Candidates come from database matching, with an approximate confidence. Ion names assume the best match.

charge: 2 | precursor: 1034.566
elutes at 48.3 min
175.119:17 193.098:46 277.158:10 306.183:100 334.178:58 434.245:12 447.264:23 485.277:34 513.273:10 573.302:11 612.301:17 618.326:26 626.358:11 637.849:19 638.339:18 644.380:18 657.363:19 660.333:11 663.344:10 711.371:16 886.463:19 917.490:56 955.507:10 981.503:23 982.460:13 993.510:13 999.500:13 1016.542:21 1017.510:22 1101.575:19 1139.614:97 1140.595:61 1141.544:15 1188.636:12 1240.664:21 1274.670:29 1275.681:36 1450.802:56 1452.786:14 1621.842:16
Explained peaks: 657.363 = y6; 886.463 = y8; 1139.614 = y11; 1240.664 = y12; 1450.802 = y14; 334.178 = b2; 447.264 = b3; 618.326 = b5; 485.277 = y4-H2O; 513.273 = y10-NH3++; 193.098 = a1; 306.183 = a2
Candidate sequences:
1) (+57.02)-YILGNPLTPGVTQGPQIDK, probability 0.40
Measured neutral mass: 2067.117 Da

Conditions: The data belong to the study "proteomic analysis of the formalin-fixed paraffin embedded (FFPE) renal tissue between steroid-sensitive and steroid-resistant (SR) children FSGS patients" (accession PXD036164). Taxonomy: Homo sapiens. The sample: material: kidney biopsy, formalin-fixed paraffin-embedded; clinical group: focal segmental glomerulosclerosis (children). Digested with trypsin. Acquired on Q Exactive HF with HCD.